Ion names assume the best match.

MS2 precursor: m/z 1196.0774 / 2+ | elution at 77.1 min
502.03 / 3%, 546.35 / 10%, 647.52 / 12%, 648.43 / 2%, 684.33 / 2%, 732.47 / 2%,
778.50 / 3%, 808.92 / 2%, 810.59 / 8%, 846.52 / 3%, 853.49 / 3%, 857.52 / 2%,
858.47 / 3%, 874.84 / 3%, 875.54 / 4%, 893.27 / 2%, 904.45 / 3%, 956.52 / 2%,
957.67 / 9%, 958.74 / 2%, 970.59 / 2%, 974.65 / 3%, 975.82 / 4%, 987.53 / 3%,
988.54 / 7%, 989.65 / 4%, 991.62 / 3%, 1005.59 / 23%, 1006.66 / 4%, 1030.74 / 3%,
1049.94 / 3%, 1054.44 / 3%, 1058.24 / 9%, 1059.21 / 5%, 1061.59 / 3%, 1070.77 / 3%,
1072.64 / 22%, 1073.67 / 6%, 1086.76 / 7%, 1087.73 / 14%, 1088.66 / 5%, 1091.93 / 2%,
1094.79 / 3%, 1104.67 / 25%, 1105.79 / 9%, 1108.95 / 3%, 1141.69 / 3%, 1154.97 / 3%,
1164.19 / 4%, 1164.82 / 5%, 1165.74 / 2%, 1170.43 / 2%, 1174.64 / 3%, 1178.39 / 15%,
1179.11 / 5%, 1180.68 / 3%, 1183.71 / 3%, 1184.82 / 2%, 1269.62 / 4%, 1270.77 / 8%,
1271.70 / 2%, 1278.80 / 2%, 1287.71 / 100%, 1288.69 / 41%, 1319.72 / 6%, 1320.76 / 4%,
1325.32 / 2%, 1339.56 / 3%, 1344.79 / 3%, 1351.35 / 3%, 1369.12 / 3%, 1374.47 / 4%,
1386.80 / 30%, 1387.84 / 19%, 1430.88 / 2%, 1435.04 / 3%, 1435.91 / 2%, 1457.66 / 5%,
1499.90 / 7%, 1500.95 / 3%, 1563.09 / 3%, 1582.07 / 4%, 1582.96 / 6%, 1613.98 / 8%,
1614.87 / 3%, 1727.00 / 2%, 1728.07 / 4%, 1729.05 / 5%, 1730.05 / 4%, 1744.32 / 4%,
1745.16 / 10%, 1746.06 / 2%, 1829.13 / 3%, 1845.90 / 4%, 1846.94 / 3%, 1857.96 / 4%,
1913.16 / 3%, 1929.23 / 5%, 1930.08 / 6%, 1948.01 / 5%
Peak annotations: y5 at 546.35, y6 at 647.52, y7 at 810.59, y8 at 957.67, y9 at 1072.64, y11 at 1287.71, y12 at 1386.80, y13 at 1499.90, y14 at 1613.98, y15 at 1729.05, y16 at 1857.96, y18++ at 1058.24, b6 at 778.50, b8 at 1005.59, b9 at 1104.67, b11 at 1319.72, b15 at 1845.90, y10-NH3 at 1183.71, y11-NH3 at 1270.77, b7-NH3 at 875.54, b8-H2O at 987.53, b8-NH3 at 988.54, b9-NH3 at 1087.73, b10-NH3 at 1174.64, y6 13C at 648.43, y8 13C at 958.74, b8-NH3 13C at 989.65, b8 13C at 1006.66, y9 13C at 1073.67, b9-NH3 13C at 1088.66, b9 13C at 1105.79, y10-NH3 13C at 1184.82, y11-NH3 13C at 1271.70, y11 13C at 1288.69, b11 13C at 1320.76, y12 13C at 1387.84, y13 13C at 1500.95, y14 13C at 1614.87, y15 13C at 1730.05, b15 13C at 1846.94
Best hit: IYWAEDNLVSQDFYTTLNAK
Match confidence: 0.99
Formula: C110H159N25O35 | Monoisotopic mass: 2390.1430 Da | Matched intensity: 67% | Cleavages seen: 12 of 19 | Precursor neutral mass: 2390.140 Da | Order not fixed by the main ion series: I1-Y2, W3-A4, S10-Q11, T16-K20

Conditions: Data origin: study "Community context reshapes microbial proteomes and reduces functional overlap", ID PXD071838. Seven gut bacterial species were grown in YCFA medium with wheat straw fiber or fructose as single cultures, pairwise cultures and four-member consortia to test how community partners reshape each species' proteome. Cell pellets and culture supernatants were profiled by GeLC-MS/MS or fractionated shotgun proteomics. The proteins underwent trypsin digestion. Tandem mass spectra were obtained by CID. Fragment tolerance: 0.5 m/z.